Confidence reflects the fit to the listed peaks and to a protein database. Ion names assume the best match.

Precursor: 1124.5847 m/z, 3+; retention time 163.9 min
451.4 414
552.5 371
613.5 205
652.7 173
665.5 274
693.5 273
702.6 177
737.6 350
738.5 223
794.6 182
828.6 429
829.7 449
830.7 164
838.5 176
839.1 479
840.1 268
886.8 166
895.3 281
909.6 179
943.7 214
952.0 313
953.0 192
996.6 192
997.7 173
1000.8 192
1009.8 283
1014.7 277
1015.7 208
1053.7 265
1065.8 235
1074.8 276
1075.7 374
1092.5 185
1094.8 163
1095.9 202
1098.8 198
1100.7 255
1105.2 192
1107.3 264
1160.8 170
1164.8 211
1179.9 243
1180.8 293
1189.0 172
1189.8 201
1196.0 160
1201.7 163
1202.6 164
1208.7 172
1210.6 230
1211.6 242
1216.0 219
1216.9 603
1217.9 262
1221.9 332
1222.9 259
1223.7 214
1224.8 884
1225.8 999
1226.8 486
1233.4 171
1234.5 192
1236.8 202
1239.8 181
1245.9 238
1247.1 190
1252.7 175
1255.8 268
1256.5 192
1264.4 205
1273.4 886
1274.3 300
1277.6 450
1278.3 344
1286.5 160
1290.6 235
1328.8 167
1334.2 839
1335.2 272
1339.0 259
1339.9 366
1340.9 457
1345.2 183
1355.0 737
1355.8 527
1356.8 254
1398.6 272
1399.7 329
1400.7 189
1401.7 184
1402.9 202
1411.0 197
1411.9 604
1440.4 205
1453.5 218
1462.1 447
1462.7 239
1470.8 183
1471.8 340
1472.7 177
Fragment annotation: 451.4 (y1 +K[TMTpro]); 552.5 (y2 +T); 665.5 (y3 +L); 828.6 (y4 +Y); 1014.7 (y5 +W); 1224.8 (y7 +PL); 1355.8 (y8 +M); 1470.8 (y9 +D); 1189.0 (y17 2+); 693.5 (b4); 794.6 (b5 +T); 909.6 (b6 +D); 1398.6 (b11); 838.5 (b13 2+ +NY); 1074.8 (b17 2+); 1411.0 (b22 2+); 996.6 (b7 or y5-H2O); 1179.9 (b19 2+ or y17-H2O 2+); 1015.7 (y5 iso1); 1356.8 (y8 iso1)
Matches:
#1 [TMTpro]-SDSVTDSGPTFNYLLDMPLWYLTK[TMTpro]: 99%
Elemental formula: C143[13C]14H237N29[15N]4O46S
Error: +0.9 ppm
Share of listed intensity explained: 21%
Cleavages seen: 14 of 23
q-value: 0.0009
Taxon: Homo sapiens
Observed mass: 3370.732 Da
Residues the ladder does not order: S1-V4, G8-F11, N12-Y13, P18-L19

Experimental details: Organism(s): Homo sapiens. Conditions of this sample: strain: HEK293T; material: cultured cells; extract: AHA-labelled newly synthesized proteins, streptavidin enrichment. The protease used was trypsin. Spectra from Orbitrap Fusion Lumos, fragmentation method CID. MS2 resolution: low (0.5 m/z tolerance).